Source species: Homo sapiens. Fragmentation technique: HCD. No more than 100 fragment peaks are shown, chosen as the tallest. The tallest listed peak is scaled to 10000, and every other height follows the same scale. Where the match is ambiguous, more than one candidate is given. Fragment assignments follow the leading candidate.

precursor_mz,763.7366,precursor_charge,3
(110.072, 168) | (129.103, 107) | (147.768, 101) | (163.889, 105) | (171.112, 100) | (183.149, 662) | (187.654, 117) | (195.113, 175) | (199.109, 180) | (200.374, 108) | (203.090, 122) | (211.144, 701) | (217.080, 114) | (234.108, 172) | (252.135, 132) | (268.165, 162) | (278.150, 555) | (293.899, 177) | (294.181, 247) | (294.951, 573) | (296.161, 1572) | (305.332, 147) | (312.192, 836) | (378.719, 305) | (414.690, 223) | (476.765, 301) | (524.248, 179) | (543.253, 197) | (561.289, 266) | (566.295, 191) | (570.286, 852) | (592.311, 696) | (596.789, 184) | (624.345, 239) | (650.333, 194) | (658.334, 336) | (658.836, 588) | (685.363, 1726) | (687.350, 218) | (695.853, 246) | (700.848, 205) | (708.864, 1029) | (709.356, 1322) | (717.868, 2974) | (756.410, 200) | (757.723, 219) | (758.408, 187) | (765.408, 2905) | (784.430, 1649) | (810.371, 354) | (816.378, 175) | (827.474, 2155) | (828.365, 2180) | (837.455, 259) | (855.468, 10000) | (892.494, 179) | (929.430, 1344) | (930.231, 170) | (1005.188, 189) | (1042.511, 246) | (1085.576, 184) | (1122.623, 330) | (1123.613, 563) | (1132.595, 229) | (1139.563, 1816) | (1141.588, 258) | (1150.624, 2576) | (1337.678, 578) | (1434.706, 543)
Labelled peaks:
110.07: H immonium
171.11: int(VA)
183.15: int(PL-CO)
195.11: int(PP)
199.11: int(PT)
211.14: int(PL)
217.08: y2-NH3
234.11: y2
268.17: int(VAP)
278.15: int(PPT-H2O)
294.18: int(TPL-H2O)
296.16: int(PPT)
312.19: int(TPL)
414.69: y8(2+)
476.77: b9(2+)
524.25: int(PTSHT)
543.25: y5
561.29: y11-H2O(2+)
570.29: y11(2+)
624.35: b12(2+)
685.36: b6
708.86: y14-H2O(2+)
709.36: y14-NH3(2+)
717.87: y14(2+)
757.72: precursor-H2O(3+)
784.43: b7
810.37: y8-H2O
827.47: a8
837.46: b8-H2O
855.47: b8
929.43: y9
1042.51: y10
1085.58: b21(2+)
1122.62: a11
1132.60: b11-H2O
1139.56: y11
1150.62: b11
1337.68: y13
1434.71: y14
Peptide matches: {"LRGTQEVAPPTPLTPTSHTANT": "99%"}
Modifications: none
Theoretical neutral mass: 2288.1761 Da
Mass error: +5.2 ppm
From protein: Casein kinase I isoform delta (CSNK1D, P48730)
Position in protein: 334-355